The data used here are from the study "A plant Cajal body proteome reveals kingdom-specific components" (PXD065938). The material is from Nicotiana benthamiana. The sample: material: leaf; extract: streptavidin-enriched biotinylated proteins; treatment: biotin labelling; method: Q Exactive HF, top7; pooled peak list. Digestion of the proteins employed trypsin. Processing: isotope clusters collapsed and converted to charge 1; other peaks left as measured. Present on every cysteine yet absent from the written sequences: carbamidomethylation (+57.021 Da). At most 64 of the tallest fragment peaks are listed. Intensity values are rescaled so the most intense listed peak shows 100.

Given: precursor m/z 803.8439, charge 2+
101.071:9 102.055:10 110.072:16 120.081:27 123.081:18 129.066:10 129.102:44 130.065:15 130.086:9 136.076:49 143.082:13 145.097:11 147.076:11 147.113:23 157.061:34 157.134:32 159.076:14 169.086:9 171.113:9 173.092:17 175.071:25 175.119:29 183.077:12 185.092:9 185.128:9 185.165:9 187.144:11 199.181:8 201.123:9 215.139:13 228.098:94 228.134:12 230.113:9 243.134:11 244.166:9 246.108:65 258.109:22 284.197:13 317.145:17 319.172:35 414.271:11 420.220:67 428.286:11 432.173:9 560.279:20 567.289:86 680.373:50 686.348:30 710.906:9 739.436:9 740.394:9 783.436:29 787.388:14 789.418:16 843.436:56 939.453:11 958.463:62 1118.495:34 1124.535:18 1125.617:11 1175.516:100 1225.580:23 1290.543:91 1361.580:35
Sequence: SSAADGCDYLFTGSR
How sure: secure
Modified residues: only the fixed ones
Chemical formula: C66H99N19O26S
Precursor mass error: +0.2 ppm
Share of listed intensity explained: 64%
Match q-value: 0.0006
Precursor neutral mass: 1605.673 Da
Stretches of unproven order: G13-S14
Annotated peaks: 1175.516 y_10; 228.098 b_3-H2O; 1290.543 y_11; 567.289 y_5; 420.220 y_4; 246.108 b_3; 958.463 y_8; 843.436 y_7; 680.373 y_6; 136.076 Imm-Y; 319.172 y_3; 1361.580 y_12; 1118.495 y_9; 157.061 b_2-H2O; 175.119 y_1; 120.081 Imm-F; 175.071 b_2; 258.109 internal-AAD; 317.145 b_4; 159.076 internal-SA; 143.082 internal-AA; 147.076 a_2; 230.113 internal-SAA; 432.173 b_5